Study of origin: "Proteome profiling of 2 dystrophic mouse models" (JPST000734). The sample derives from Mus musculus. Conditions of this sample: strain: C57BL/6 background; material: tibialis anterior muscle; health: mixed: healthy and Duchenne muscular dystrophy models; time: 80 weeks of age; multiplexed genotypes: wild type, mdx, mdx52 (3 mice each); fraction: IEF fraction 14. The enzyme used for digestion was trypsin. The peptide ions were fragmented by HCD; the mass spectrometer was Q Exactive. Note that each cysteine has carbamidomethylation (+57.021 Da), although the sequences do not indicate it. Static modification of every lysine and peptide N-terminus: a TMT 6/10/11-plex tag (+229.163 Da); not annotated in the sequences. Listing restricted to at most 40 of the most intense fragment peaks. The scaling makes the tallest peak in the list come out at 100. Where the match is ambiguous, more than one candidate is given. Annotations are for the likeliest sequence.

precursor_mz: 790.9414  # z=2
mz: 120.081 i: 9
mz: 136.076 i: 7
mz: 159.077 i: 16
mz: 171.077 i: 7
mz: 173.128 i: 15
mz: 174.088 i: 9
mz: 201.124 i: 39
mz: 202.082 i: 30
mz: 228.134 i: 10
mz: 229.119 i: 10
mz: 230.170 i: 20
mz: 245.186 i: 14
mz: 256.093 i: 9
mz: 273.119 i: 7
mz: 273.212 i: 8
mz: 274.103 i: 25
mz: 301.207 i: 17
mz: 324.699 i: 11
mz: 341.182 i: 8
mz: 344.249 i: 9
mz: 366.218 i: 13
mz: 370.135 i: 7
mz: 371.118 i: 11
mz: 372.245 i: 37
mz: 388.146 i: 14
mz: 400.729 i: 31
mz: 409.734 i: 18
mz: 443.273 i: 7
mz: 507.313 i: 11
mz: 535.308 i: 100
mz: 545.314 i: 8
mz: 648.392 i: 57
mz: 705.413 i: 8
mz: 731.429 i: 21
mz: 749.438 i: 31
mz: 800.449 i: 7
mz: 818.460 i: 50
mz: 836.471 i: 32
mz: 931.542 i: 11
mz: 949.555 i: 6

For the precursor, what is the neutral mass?
1579.868 Da, i.e. (m/z − 1.00728) × 2.

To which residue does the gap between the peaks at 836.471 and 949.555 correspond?
The interval measures 113.084 and matches leucine or isoleucine (L/I), residue mass 113.084.

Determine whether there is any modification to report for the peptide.
No, none to report.

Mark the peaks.
* 136.076 = Imm-Y
* 159.077 = internal SA
* 173.128 = internal SL-CO
* 174.088 = internal NS-CO
* 201.124 = internal SL
* 202.082 = internal NS
* 228.134 = internal LN
* 229.119 = internal DL
* 230.170 = intact tag
* 245.186 = y2
* 256.093 = internal SAD-H2O
* 273.119 = internal NSA
* 273.212 = a1
* 274.103 = internal SAD
* 301.207 = b1
* 344.249 = a2
* 372.245 = b2
* 388.146 = internal NSAD
* 507.313 = a3
* 535.308 = b3
* 648.392 = b4
* 731.429 = b5-H2O
* 749.438 = b5
* 818.460 = b6-H2O
* 836.471 = b6
* 931.542 = b7-H2O
* 949.555 = b7

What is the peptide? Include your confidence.
AAYLTSLNSADLL
Confidence in the match: almost certain
Also possible: none close

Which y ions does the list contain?
y2.